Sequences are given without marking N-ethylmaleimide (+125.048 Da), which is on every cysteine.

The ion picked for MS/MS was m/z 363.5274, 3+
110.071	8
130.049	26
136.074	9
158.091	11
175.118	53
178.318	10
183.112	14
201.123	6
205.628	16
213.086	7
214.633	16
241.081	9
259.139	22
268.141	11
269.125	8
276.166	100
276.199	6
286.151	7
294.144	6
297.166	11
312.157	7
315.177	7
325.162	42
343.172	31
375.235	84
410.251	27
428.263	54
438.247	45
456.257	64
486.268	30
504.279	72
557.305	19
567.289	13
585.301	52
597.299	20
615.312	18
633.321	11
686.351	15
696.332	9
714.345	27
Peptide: ERGLEEVTR
Reliability: firm, 99%
Formula: C44H77N15O17 | Calculated monoisotopic mass: 1087.5622 Da | Precursor mass error: -1.7 ppm | Bond coverage: 7 of 8 | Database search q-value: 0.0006 | Measured neutral mass: 1087.560 Da
Assigned peaks: 158.091 y1-NH3, 175.118 y1, 183.112 int. VT-H2O, 201.123 int. VT, 259.139 y2-NH3, 268.141 b2-H2O, 269.125 b2-NH3, 276.166 y2, 286.151 b2, 315.177 a3, 325.162 b3-H2O, 343.172 b3, 375.235 y3, 428.263 a4, 438.247 b4-H2O, 456.257 b4, 486.268 y4-H2O, 504.279 y4, 557.305 a5, 567.289 b5-H2O, 585.301 b5, 615.312 y5-H2O, 633.321 y5, 686.351 a6, 696.332 b6-H2O, 714.345 b6

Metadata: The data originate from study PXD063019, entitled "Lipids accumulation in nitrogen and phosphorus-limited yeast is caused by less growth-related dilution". The study's record names Yarrowia lipolytica and Rhodotorula toruloides. Experimental condition: strain: IFO0880; material: cells; method: label-free data-dependent acquisition, Orbitrap Fusion Lumos. Digestion enzyme: trypsin. Precursor fragmentation: HCD.